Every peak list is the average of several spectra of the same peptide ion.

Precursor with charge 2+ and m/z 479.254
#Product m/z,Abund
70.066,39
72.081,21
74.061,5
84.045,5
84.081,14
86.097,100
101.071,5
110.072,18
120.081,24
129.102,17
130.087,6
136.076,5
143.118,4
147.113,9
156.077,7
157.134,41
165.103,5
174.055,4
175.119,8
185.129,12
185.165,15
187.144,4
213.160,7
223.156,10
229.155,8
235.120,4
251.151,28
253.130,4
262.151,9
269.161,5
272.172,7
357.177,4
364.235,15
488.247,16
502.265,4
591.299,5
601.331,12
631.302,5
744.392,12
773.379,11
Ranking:
- ALGDIPESR	very high, 99%
PTMs: none; Matched intensity: 48%; Order not shown by the fragments: A1-L2, G3-D4, P6-E7
Labelled peaks:
imm. P: 70.07
imm. E-H2O: 84.05
imm. L/I: 86.10
a2: 157.13
y1: 175.12
b2: 185.13
y2: 262.15
b4: 357.18
y4: 488.25
y5: 601.33
y7: 773.38

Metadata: Sampled organism(s): Escherichia coli. These are HCD spectra.